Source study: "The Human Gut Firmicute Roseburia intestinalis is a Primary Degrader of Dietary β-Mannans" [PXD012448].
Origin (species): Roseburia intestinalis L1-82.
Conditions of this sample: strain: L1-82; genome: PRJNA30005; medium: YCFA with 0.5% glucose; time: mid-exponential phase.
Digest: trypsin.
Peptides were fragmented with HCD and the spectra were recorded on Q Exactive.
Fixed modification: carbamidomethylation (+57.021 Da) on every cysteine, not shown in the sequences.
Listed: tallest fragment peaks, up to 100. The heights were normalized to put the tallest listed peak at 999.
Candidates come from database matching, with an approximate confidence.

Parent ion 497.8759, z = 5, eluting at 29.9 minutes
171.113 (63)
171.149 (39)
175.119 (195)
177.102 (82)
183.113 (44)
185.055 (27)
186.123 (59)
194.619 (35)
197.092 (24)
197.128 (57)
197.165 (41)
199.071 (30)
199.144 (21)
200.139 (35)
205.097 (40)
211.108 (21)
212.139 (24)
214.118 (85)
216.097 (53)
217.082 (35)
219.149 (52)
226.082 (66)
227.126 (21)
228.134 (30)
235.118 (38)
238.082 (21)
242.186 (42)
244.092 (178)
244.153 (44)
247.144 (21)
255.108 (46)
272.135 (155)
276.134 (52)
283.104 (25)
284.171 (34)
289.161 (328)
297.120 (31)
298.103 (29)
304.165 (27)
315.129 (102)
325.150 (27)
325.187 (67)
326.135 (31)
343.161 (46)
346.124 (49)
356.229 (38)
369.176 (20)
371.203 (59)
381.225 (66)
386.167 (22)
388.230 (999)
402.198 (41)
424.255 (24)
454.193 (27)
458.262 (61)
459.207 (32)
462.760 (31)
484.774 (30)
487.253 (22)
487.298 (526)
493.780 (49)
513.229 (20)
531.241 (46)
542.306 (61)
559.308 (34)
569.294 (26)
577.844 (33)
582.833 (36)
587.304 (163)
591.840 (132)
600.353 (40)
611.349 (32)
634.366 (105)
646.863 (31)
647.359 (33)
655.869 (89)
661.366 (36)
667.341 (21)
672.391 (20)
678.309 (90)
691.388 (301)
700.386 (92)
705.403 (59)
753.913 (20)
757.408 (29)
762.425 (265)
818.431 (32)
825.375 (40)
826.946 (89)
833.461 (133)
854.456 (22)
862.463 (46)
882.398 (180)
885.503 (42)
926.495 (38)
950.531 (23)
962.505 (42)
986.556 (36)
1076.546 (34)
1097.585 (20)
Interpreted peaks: y1 +R (175.119); y2 +N (289.161); y3 +V (388.230); y3(2+) (194.619); y4 +V (487.298); y4(2+) (244.153); y5 +F (634.366); y6 +G (691.388); y7 +A (762.425); y8 +A (833.461); y9 +E (962.505); y10 +N (1076.546); b2 +KI (242.186); b4 +SE (458.262); b5 +E (587.304); b6 +I (700.386); b7 +G (757.408); b8 +K (885.503); b9 +T (986.556); b9(2+) (493.780); b10(2+) +P (542.306); b11(2+) +V (591.840); b12(2+) +Q (655.869); b13(2+) +V (705.403); b15(2+) +NE (826.946); b16(2+) +A (862.463); b18(2+) +AG (926.495); y2-NH3 (272.135); y3-NH3 (371.203); b5-H2O (569.294); b9-H2O(2+) (484.774); b11-H2O(2+) (582.833); b12-H2O(2+) (646.863); b12-NH3(2+) (647.359); b14-NH3(2+) (753.913); b15-NH3(2+) (818.431); a5 (559.308); a6 (672.391); internal IG (171.113); internal VV-CO (171.149); internal GF-CO (177.102); internal GK (186.123); internal PV (197.128); internal SE-H2O (199.071); internal VV (199.144); internal VQ-CO (200.139); internal GF (205.097); internal VN (214.118); internal NE-CO (216.097); internal SE (217.082); internal FV-CO (219.149); internal NE-H2O (226.082); internal VQ (228.134); internal NE (244.092); internal FV (247.144); internal AGF (276.134); internal NEA-H2O (297.120); internal GFV (304.165); internal NEA (315.129); internal VNE-H2O (325.150); internal PVQ (325.187); internal VNE (343.161); internal SEE (346.124); internal NEAA (386.167); internal PVQV (424.255); internal ISEE (459.207); internal PVQVNE (667.341)
Peptide candidates:
1) KISEEIGKTPVQVNEAAGFVVNR, probability 0.99
Elemental formula: C109H181N31O35 | Monoisotopic mass: 2484.3336 Da | Share of listed intensity explained: 83% | Neutral mass: 2484.343 Da | Stretches of unproven order: K1-I2, S3-E4